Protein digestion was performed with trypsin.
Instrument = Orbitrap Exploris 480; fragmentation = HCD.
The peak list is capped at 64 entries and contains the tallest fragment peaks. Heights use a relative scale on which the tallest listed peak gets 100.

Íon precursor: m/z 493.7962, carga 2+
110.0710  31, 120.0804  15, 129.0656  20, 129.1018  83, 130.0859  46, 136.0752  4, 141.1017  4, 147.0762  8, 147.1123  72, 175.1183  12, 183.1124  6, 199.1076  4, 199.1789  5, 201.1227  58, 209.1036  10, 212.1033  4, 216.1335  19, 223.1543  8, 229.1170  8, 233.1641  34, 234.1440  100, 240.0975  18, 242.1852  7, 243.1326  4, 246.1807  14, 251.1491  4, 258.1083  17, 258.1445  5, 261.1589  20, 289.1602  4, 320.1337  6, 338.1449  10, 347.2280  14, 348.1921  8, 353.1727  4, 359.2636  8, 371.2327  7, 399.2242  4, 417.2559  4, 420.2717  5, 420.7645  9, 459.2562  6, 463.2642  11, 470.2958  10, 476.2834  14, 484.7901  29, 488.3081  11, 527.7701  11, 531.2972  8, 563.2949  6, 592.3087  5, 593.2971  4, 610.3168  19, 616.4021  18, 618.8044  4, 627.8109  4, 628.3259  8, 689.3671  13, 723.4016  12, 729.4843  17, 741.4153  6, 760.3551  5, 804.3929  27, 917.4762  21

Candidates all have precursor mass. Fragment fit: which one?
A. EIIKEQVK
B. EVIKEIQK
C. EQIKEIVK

C, which is EQIKEIVK.

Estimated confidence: secure, 99%
Annotation:
y1-H2O+ 129.1018
y1+ 147.1123
y1-NH3+ 130.0859
p-H2O++ 484.7901
b5-H2O+ 610.3168
b2-H2O+ 240.0975
y5+ 616.4021
b2+ 258.1083
y6+ 729.4843
y2+ 246.1807
b6-H2O+ 723.4016
y4+ 488.3081
y4-H2O+ 470.2958
y7-NH3++ 420.7645
y3+ 359.2636
b5+ 628.3259
b6+ 741.4153
y7-H2O++ 420.2717